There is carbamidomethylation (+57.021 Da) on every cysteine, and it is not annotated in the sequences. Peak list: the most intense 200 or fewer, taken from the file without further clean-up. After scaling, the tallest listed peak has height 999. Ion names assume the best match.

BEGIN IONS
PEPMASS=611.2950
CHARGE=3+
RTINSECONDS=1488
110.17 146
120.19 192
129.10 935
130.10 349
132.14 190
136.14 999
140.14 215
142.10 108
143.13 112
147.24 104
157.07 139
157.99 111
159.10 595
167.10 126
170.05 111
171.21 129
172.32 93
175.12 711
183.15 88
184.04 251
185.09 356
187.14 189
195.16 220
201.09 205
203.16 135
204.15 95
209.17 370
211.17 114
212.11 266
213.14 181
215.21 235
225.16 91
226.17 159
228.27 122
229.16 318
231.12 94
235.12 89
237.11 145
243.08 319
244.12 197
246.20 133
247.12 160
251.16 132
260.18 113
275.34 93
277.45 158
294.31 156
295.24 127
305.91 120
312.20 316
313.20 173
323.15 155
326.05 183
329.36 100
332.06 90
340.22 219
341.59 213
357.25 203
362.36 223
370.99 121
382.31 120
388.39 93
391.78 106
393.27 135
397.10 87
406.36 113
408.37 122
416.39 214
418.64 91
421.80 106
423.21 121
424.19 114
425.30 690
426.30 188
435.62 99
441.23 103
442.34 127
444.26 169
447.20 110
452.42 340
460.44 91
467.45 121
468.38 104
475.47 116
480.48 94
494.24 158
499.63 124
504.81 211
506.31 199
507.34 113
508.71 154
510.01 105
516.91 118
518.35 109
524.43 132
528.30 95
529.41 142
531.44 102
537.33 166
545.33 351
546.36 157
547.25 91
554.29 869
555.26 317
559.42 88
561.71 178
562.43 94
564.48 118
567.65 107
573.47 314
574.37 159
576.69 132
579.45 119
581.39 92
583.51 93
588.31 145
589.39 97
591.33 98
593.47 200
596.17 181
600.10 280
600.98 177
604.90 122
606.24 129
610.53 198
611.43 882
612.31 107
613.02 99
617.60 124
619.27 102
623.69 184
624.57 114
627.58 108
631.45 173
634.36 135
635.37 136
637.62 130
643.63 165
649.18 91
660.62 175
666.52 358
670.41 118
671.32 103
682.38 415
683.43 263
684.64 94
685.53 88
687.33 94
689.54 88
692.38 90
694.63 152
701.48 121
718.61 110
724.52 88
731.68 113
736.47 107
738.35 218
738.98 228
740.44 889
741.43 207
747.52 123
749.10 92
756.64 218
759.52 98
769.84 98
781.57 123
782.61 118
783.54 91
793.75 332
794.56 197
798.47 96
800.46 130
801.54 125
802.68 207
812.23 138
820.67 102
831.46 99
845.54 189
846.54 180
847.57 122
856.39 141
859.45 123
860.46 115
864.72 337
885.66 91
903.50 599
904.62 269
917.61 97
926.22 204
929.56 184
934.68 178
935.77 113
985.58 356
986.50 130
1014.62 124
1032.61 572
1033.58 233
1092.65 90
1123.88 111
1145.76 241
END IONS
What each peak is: 175.12: y1 +R | 312.20: y2 +H | 425.30: y3 +I | 554.29: y4 +E | 740.44: y5 +W | 903.50: y6 +Y | 452.42: y6++ | 1032.61: y7 +E | 516.91: y7++ | 573.47: y8++ +I | 637.62: y9++ +K | 802.68: y12++ +QSD | 859.45: y13++ +N | 229.16: b2 +NN | 357.25: b3 +Q | 444.26: b4 +S | 687.33: b6 +DK | 800.46: b7 +I | 929.56: b8 +E | 211.17: b2-H2O | 201.09: a2 | 110.17: imm H | 136.14: imm Y | 159.10: imm W | 426.30: y3 M+1 | 555.26: y4 M+1 | 741.43: y5 M+1 | 904.62: y6 M+1 | 1033.58: y7 M+1
Top hit: NNQSDKIEYWEIHR
How sure: almost certain, 99%
Modified residues: none | Mass error: -0.9 ppm | Backbone bonds with an ion: 13 of 13 | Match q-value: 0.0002 | Observed mass: 1830.863 Da

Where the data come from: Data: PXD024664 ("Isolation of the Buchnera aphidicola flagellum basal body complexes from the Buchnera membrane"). This sample is of Buchnera aphidicola str. APS (Acyrthosiphon pisum) origin. Experimental condition: strain: APS (symbiont of Acyrthosiphon pisum); material: Buchnera cells isolated from pea aphids; host: Acyrthosiphon pisum line LSR1, 4th instar. The digestion used trypsin. Acquisition was done on Orbitrap Fusion. MS2 resolution: low (0.5 m/z tolerance).